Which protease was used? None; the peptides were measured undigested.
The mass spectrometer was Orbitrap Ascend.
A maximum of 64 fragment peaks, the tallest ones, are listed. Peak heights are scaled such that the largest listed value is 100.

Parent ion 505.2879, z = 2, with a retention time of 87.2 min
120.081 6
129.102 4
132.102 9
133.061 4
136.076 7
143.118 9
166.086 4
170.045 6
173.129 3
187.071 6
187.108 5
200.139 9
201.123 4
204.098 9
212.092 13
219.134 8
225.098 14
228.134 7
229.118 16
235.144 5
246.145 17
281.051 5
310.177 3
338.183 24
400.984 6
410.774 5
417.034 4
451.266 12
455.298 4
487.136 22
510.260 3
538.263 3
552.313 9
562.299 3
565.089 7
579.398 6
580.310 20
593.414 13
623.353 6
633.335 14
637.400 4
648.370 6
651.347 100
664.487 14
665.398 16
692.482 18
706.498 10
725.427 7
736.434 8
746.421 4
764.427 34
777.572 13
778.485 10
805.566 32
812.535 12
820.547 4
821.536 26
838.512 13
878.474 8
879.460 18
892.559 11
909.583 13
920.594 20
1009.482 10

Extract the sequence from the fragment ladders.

The precursor sits at m/z 505.2879 with charge 2+, so the neutral mass is 1008.561 Da.

b fragments, read from the N-terminus, starting with one proton (1.007):
b2 225.098: +224.091 = a gap (could be H + S, in either order)
b3 338.183: +113.085 = L/I
b4 451.266: +113.083 = L/I
b5 580.310: +129.044 = E
b6 651.347: +71.037 = A
b7 764.427: +113.080 = L/I
b8 878.474: +114.047 = N
From the last b ion to the whole peptide (MH+, less water): 113.08 = L/I

These singly charged ions give only part of the sequence: [224.091 Da]LLEALNL. Read L as L or I.

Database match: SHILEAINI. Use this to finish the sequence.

Gap 224.091 -> SH (224.091)
The whole peptide comes to 1008.560 Da, against 1008.561 measured.

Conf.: firm, 99%
Peak assignments:
y1 +I 132.102
y2 +N 246.145
b2 +SH 225.098
b3 +I 338.183
b4 +L 451.266
b5 +E 580.310
b6 +A 651.347
b7 +I 764.427
b8 +N 878.474
y2-H2O 228.134
y2-NH3 229.118
b5-H2O 562.299
b6-H2O 633.335
b7-H2O 746.421
a5 552.313
a6 623.353
a7 736.434
Apparently also in the isolation window: VPIRLIINA, 2+, precursor 504.83. Ions: y2 204.098, b5 579.398, b6 692.482, b7 805.566, y7 812.535, y8 909.583